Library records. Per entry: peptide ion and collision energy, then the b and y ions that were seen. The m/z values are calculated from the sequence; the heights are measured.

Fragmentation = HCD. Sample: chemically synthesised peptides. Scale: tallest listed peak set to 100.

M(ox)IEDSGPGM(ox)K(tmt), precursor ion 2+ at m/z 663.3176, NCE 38
261.127/100 "b(2)+"
367.707/29 "y(5)++"
376.276/79 "y(1)+"
390.169/73 "b(3)+"
411.223/7 "y(6)++"
505.196/18 "b(4)+"
523.311/19 "y(2)+"
580.333/28 "y(3)+"
677.385/93 "y(4)+"
734.407/69 "y(5)+"
821.439/54 "y(6)+"
936.466/49 "y(7)+"
1065.508/40 "y(8)+"

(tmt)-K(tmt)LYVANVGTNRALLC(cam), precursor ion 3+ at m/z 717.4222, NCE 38
179.048/29 "y(1)+"
292.133/9 "y(2)+"
294.218/21 "b(1)++"
350.760/40 "b(2)++"
432.291/100 "b(3)++"
481.826/46 "b(4)++"
517.344/37 "b(5)++"
574.366/48 "b(6)++"
587.428/8 "b(1)+"
623.900/10 "b(7)++"
632.355/2 "y(5)+"
652.411/7 "b(8)++"
700.512/3 "b(2)+"
702.934/3 "b(9)++"
746.398/2 "y(6)+"
759.956/2 "b(10)++"
838.006/2 "b(11)++"
847.445/3 "y(7)+"
863.576/5 "b(3)+"
873.525/2 "b(12)++"
904.467/20 "y(8)+"
930.067/3 "b(13)++"
962.644/3 "b(4)+"
1003.535/6 "y(9)+"
1033.681/2 "b(5)+"
1117.578/7 "y(10)+"
1147.724/3 "b(6)+"
1188.615/11 "y(11)+"
1287.684/4 "y(12)+"
1450.747/2 "y(13)+"

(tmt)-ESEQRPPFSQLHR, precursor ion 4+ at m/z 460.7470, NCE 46
156.593/8 "y(2)++"
175.119/73 "y(1)+"
312.178/32 "y(2)+"
359.213/36 "b(1)+"
425.262/22 "y(3)+"
430.227/100 "b(5)++"
446.245/28 "b(2)+"
478.754/22 "b(6)++"
527.280/3 "b(7)++"
553.320/5 "y(4)+"
575.287/27 "b(3)+"
600.814/1 "b(8)++"
640.353/11 "y(5)+"
644.330/2 "b(9)++"
703.346/15 "b(4)+"
787.421/3 "y(6)+"
859.447/2 "b(5)+"
884.474/2 "y(7)+"

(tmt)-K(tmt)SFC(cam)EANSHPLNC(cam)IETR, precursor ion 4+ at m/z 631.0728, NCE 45
175.119/39 "y(1)+"
276.167/61 "y(2)+"
294.218/6 "b(1)++"
337.734/9 "b(2)++"
405.209/9 "y(3)+"
411.268/22 "b(3)++"
491.283/35 "b(4)++"
518.293/11 "y(4)+"
555.805/100 "b(5)++"
587.428/10 "b(1)+"
591.323/62 "b(6)++"
615.322/3 "b(12)+++"
648.345/89 "b(7)++"
691.861/23 "b(8)++"
792.367/37 "y(6)+"
821.529/4 "b(3)+"
905.451/21 "y(7)+"
1002.504/38 "y(8)+"
1110.602/8 "b(5)+"
1139.563/5 "y(9)+"
1181.639/3 "b(6)+"
1295.682/3 "b(7)+"

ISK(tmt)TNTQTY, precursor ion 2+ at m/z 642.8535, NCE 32
182.081/46 "y(1)+"
201.123/7 "b(2)+"
283.129/63 "y(2)+"
387.240/6 "b(5)++"
411.187/4 "y(3)+"
437.763/26 "b(6)++"
501.793/15 "b(7)++"
552.317/15 "b(8)++"
558.381/48 "b(3)+"
659.429/44 "b(4)+"
773.472/100 "b(5)+"
874.520/67 "b(6)+"
1002.578/61 "b(7)+"
1084.584/5 "y(7)+"
1171.616/9 "y(8)+"

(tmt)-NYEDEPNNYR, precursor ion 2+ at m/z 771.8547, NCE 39
175.119/48 "y(1)+"
338.182/16 "y(2)+"
344.213/56 "b(1)+"
452.225/9 "y(3)+"
507.276/23 "b(2)+"
566.268/4 "y(4)+"
636.319/27 "b(3)+"
663.321/93 "y(5)+"
751.346/100 "b(4)+"
792.363/52 "y(6)+"
880.389/47 "b(5)+"
907.390/10 "y(7)+"
977.441/2 "b(6)+"
1036.433/5 "y(8)+"
1091.484/5 "b(7)+"
1199.496/6 "y(9)+"
1205.527/2 "b(8)+"

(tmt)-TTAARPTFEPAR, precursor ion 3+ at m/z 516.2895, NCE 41
175.119/100 "y(1)+"
246.156/3 "y(2)+"
331.218/14 "b(1)+"
343.209/81 "y(3)+"
365.724/24 "b(5)++"
409.214/4 "y(7)++"
414.250/6 "b(6)++"
432.266/25 "b(2)+"
464.774/13 "b(7)++"
472.251/11 "y(4)+"
487.264/2 "y(8)++"
503.303/53 "b(3)+"
522.783/2 "y(9)++"
538.309/18 "b(8)++"
558.301/4 "y(10)++"
574.340/29 "b(4)+"
602.830/44 "b(9)++"
608.825/5 "y(11)++"
619.320/24 "y(5)+"
651.356/11 "b(10)++"
686.875/8 "b(11)++"
720.367/20 "y(6)+"
817.420/57 "y(7)+"
1204.652/1 "b(9)+"
1216.643/1 "y(11)+"

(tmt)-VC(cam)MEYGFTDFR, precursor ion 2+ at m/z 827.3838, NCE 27
175.119/5 "y(1)+"
322.187/100 "y(2)+"
329.239/11 "b(1)+"
489.269/3 "b(2)+"
620.310/2 "b(3)+"
742.352/2 "y(6)+"
749.352/8 "b(4)+"
905.415/5 "y(7)+"
912.416/3 "b(5)+"
969.437/3 "b(6)+"
1116.506/2 "b(7)+"
1165.498/1 "y(9)+"
1217.553/2 "b(8)+"
1325.529/5 "y(10)+"
1332.580/30 "b(9)+"
1479.649/1 "b(10)+"

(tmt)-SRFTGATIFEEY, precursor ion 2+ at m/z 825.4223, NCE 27
182.081/7 "y(1)+"
311.124/4 "y(2)+"
440.166/2 "y(3)+"
473.303/1 "b(2)+"
475.766/6 "b(7)++"
532.309/17 "b(8)++"
587.235/3 "y(4)+"
605.843/24 "b(9)++"
670.364/72 "b(10)++"
734.885/100 "b(11)++"
849.478/3 "b(6)+"
950.526/6 "b(7)+"
1063.610/15 "b(8)+"
1210.678/10 "b(9)+"
1339.721/9 "b(10)+"

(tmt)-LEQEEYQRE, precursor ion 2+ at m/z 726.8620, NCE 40
148.060/17 "y(1)+"
304.162/12 "y(2)+"
343.254/51 "b(1)+"
432.220/8 "y(3)+"
472.297/70 "b(2)+"
595.283/56 "y(4)+"
600.355/49 "b(3)+"
653.335/14 "b(8)++"
724.326/31 "y(5)+"
729.398/76 "b(4)+"
853.369/10 "y(6)+"
858.441/100 "b(5)+"
981.427/34 "y(7)+"
1021.504/19 "b(6)+"
1110.470/22 "y(8)+"
1149.562/13 "b(7)+"

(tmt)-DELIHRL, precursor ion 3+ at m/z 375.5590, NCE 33
213.135/16 "y(3)++"
269.677/3 "y(4)++"
288.203/10 "y(2)+"
345.197/29 "b(1)+"
425.262/84 "y(3)+"
474.240/100 "b(2)+"
538.346/24 "y(4)+"
587.324/35 "b(3)+"
651.430/1 "y(5)+"
700.408/2 "b(4)+"

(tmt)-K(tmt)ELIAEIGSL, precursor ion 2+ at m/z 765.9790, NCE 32
132.102/2 "y(1)+"
219.134/6 "y(2)+"
276.155/3 "y(3)+"
389.239/3 "y(4)+"
507.342/15 "b(5)++"
571.863/100 "b(6)++"
587.428/2 "b(1)+"
628.405/49 "b(7)++"
656.916/39 "b(8)++"
700.432/24 "b(9)++"
716.471/1 "b(2)+"
829.555/2 "b(3)+"
942.639/4 "b(4)+"
1013.676/3 "b(5)+"
1142.719/6 "b(6)+"
1255.803/1 "b(7)+"

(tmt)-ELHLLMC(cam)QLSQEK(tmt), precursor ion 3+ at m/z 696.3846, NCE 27
305.182/16 "b(3)++"
317.192/3 "y(3)++"
359.213/3 "b(1)+"
360.708/3 "y(4)++"
361.724/36 "b(4)++"
376.276/31 "y(1)+"
417.250/2 "y(5)++"
418.266/46 "b(5)++"
472.297/4 "b(2)+"
481.279/3 "y(6)++"
483.786/25 "b(6)++"
505.318/37 "y(2)+"
561.295/8 "y(7)++"
563.801/25 "b(7)++"
609.356/15 "b(3)+"
626.815/4 "y(8)++"
627.830/94 "b(8)++"
633.377/33 "y(3)+"
683.357/3 "y(9)++"
684.372/78 "b(9)++"
720.409/100 "y(4)+"
722.440/17 "b(4)+"
727.888/19 "b(10)++"
739.899/1 "y(10)++"
791.918/7 "b(11)++"
833.493/27 "y(5)+"
835.524/17 "b(5)+"
856.439/9 "b(12)++"
961.552/8 "y(6)+"
966.564/12 "b(6)+"
1121.582/7 "y(7)+"
1126.595/3 "b(7)+"
1252.623/3 "y(8)+"
1254.654/3 "b(8)+"
1365.707/1 "y(9)+"